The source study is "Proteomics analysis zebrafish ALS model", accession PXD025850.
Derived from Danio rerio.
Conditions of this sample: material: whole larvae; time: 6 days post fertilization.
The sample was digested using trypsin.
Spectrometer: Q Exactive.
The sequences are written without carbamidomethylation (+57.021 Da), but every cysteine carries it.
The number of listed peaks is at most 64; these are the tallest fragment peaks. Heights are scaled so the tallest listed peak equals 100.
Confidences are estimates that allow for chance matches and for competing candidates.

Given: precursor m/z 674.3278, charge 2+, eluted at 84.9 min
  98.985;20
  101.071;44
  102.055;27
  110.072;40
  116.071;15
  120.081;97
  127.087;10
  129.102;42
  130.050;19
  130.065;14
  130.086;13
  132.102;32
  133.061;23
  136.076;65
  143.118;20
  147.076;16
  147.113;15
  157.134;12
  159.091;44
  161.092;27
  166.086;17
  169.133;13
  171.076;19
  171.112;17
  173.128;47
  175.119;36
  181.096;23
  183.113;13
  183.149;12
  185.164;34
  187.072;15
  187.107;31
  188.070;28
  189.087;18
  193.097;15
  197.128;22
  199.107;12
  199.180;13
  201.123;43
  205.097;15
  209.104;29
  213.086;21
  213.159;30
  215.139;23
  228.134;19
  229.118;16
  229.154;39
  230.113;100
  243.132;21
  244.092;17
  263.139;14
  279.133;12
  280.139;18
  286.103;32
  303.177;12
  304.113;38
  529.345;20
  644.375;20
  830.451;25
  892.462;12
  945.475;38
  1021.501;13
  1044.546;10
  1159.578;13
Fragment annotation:
m/z 175.119: y1
m/z 303.177: y2
m/z 529.345: y4
m/z 644.375: y5
m/z 830.451: y6
m/z 945.475: y7
m/z 1044.546: y8
m/z 1159.578: y9
m/z 189.087: b2
m/z 304.113: b3
m/z 171.076: b2-18
m/z 286.103: b3-18
m/z 161.092: a2
m/z 101.071: imm(Q)
m/z 159.091: imm(W)
Peptide: TSDVDWDLIQR
Conf.: very high, 99%
Modifications: none
Elemental formula: C58H90N16O21
Precursor error: -4.1 ppm
Explained intensity: 24%
Taxon: Danio rerio
Precursor neutral mass: 1346.641 Da
Residues whose order the peaks leave open: T1-S2